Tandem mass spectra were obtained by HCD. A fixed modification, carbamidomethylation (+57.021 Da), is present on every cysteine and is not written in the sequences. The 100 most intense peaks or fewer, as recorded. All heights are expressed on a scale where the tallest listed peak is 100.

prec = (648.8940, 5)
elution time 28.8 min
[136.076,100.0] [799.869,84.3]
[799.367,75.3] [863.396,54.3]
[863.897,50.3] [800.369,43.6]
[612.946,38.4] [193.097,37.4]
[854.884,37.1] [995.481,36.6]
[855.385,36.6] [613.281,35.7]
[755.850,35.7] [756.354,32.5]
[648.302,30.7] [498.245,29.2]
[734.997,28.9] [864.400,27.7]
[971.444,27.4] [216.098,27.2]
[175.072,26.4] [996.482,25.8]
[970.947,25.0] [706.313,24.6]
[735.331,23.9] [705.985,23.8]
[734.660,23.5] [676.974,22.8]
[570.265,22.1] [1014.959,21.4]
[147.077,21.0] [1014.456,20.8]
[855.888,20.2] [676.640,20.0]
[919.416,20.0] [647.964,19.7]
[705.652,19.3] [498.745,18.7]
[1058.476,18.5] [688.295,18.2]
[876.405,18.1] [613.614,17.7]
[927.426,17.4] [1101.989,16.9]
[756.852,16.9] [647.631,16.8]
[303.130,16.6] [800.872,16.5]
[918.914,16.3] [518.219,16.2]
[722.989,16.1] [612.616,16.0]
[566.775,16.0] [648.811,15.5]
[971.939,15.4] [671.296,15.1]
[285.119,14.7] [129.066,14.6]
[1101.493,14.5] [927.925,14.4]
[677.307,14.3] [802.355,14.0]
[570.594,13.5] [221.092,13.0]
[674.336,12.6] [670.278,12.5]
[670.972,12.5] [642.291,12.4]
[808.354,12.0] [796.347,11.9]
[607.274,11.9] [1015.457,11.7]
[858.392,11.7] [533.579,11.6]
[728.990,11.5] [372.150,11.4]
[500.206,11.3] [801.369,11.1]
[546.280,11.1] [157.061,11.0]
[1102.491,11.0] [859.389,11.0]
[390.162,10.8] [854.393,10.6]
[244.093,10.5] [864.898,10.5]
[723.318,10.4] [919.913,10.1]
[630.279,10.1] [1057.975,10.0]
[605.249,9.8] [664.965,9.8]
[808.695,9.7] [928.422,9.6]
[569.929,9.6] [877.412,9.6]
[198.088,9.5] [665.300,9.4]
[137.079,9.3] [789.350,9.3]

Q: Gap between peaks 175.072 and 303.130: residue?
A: The spacing comes out at 128.058. That corresponds to glutamine (Q), residue mass 128.059.

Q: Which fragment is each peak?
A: 546.280 y4, 674.336 y5, 995.481 y8, 498.245 y8++, 566.775 y9++, 755.850 y12++, 799.367 y13++, 863.396 y14++, 927.426 y15++, 970.947 y16++, 1014.456 y17++, 676.640 y17+++, 1057.975 y18++, 705.652 y18+++, 1101.493 y19++, 734.660 y19+++, 175.072 b2, 303.130 b3, 390.162 b4, 518.219 b5, 605.249 b6, 876.405 b9, 854.393 y14-H2O++, 854.884 y14-NH3++, 918.914 y15-NH3++, 157.061 b2-H2O, 285.119 b3-H2O, 372.150 b4-H2O, 500.206 b5-H2O, 688.295 b7-H2O, 802.355 b8-NH3, 858.392 b9-H2O, 147.077 a2, 193.097 GY-CO internal, 198.088 SQ-H2O internal, 216.098 SQ internal, 221.092 GY internal, 136.076 Imm-Y, 137.079 Imm-Y 13C, 498.745 y8++ 13C, 676.974 y17+++ 13C, 677.307 y17+++ 13C2, 705.985 y18+++ 13C, 706.313 y18+++ 13C2, 734.997 y19+++ 13C, 735.331 y19+++ 13C2, 756.354 y12++ 13C, 756.852 y12++ 13C2, 799.869 y13++ 13C, 800.369 y13++ 13C2, 800.872 y13++ 13C3, 855.385 y14-NH3++ 13C, 855.888 y14-NH3++ 13C2, 859.389 b9-H2O 13C, 863.897 y14++ 13C, 864.400 y14++ 13C2, 864.898 y14++ 13C3, 877.412 b9 13C, 919.416 y15-NH3++ 13C, 919.913 y15-NH3++ 13C2, 927.925 y15++ 13C, 928.422 y15++ 13C2, 971.444 y16++ 13C, 971.939 y16++ 13C2, 996.482 y8 13C, 1014.959 y17++ 13C, 1015.457 y17++ 13C2, 1058.476 y18++ 13C, 1101.989 y19++ 13C, 1102.491 y19++ 13C2

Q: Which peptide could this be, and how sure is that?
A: SSQSQSTLGYSSSSQQSSQYHPSHQAHRY
How sure: 0.99

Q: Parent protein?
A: Cyclin-dependent kinase 19 (CDK19, Q9BWU1), residues 474 to 502.